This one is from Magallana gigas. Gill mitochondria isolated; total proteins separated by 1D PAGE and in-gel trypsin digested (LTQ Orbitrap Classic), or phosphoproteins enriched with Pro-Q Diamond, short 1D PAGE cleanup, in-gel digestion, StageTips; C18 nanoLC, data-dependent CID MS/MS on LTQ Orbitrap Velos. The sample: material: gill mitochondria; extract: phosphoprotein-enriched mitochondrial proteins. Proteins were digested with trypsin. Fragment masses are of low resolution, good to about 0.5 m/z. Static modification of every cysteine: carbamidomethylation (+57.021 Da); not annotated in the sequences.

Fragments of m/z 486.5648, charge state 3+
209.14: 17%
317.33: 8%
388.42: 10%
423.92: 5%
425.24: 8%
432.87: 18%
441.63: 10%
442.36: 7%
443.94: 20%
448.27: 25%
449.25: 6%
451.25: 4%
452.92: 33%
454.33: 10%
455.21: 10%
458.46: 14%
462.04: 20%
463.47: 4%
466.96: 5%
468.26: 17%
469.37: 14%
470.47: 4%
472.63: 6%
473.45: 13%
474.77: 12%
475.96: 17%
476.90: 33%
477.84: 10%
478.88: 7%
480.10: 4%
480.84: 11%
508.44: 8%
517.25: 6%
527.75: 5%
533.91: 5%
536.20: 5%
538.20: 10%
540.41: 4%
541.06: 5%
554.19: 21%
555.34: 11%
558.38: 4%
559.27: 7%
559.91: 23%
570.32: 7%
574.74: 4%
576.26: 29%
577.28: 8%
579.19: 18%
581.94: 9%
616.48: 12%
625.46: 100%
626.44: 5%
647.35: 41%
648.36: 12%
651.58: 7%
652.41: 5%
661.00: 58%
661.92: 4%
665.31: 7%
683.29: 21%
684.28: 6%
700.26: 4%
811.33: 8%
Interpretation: HASEEEKAQMAAR
Reliability: 99%
Chemical formula: C58H96N20O22S; Error: -0.2 ppm; Share of listed intensity explained: 61%; Cleavages seen: 10 of 12; Neutral mass: 1456.673 Da; Order taken from the database: A11-R13
Explained peaks:
625.46,y11++
661.00,y12++
647.35,y6
452.92,y8++
576.26,y5
448.27,y4
554.19,b5
683.29,b6
443.94,y8-H2O++
432.87,b8-H2O++
209.14,b2
616.48,y11-H2O++
648.36,y6 M+1
480.84,precursor-H2O+++
441.63,b8++
388.42,y7++ or y10+++
581.94,y10++
508.44,y9-H2O++
811.33,b7
577.28,y5 M+1
317.33,y3
425.24,b4
559.27,y5-NH3
665.31,b6-H2O
517.25,y9++
684.28,b6 M+1
449.25,y4 M+1
536.20,b5-H2O